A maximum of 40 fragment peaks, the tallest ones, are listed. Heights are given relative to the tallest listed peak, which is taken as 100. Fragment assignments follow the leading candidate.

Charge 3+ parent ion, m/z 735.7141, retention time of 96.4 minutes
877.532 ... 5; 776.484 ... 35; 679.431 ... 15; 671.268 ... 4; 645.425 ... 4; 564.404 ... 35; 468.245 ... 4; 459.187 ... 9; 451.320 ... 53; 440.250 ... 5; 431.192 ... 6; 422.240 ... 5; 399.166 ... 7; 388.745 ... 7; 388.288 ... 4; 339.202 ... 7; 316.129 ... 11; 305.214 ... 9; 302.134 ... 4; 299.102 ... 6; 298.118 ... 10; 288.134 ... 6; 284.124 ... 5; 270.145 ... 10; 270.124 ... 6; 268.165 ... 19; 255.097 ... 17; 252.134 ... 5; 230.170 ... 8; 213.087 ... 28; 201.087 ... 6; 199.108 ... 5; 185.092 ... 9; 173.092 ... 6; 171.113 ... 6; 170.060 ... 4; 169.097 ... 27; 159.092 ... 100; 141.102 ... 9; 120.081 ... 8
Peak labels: 159.092 [Imm-W], 451.320 [y1], 564.404 [y2], 776.484 [y4], 213.087 [internal PD], 169.097 [internal PA], 268.165 [internal PAV], 255.097 [b2-H2O], 679.431 [y3], 316.129 [internal EW], 298.118 [internal EW-H2O], 270.145 [internal ATP], 185.092 [internal PD-CO], 459.187 [b3], 305.214 [cleaved tag], 141.102 [internal PA-CO], 339.202 [internal PAVA], 388.745 [y4(2+)], 173.092 [internal TA], 171.113 [internal AV], 431.192 [a3], 201.087 [internal AE], 288.134 [internal EW-CO], 199.108 [internal TP], 252.134 [internal ATP-H2O], 877.532 [y5], 284.124 [internal ETA-H2O], 468.245 [internal PAVAE], 302.134 [internal ETA], 671.268 [b5-H2O]
Suggested sequence: (ac)-TEWETATPAVAETPDIK(tmtpro) (confidence 0.90)
Modifications: acetylation on the N-terminus and a TMTpro tag on K17 | Monoisotopic mass: 2204.1173 Da | Bond coverage: 6 of 16 | Neutral mass: 2204.120 Da | Order taken from the database: T1-W3, E4-E12

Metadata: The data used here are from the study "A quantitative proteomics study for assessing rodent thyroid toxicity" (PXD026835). The biological material was derived from Rattus norvegicus. Conditions of this sample: strain: Wistar (RjHan:WI), male; material: liver; fraction: 2. Digestion of the proteins employed trypsin. Run on Q Exactive HF, fragmented with HCD.